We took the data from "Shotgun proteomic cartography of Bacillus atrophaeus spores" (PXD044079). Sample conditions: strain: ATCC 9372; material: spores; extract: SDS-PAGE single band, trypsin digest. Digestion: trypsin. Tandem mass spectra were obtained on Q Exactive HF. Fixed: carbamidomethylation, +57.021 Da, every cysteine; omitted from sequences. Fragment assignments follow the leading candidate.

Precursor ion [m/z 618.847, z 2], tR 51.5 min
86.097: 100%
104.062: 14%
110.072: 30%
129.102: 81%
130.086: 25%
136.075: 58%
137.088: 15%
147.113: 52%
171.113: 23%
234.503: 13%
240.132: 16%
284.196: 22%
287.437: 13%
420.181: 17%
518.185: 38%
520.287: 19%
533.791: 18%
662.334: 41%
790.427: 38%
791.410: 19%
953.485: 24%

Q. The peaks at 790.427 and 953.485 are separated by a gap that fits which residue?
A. Gap 163.058: tyrosine (Y), residue mass 163.063.

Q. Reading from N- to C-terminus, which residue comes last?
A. The residue is lysine (K).

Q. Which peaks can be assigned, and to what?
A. 147.11 y1, 662.33 y6, 790.43 y7, 953.49 y8, 533.79 y9²⁺, 171.11 b2, 284.20 b3, 129.10 y1-H2O, 130.09 y1-NH3, 86.10 L/I immonium, 136.08 Y immonium

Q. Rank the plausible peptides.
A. LGLYKGDTLEK [very strong]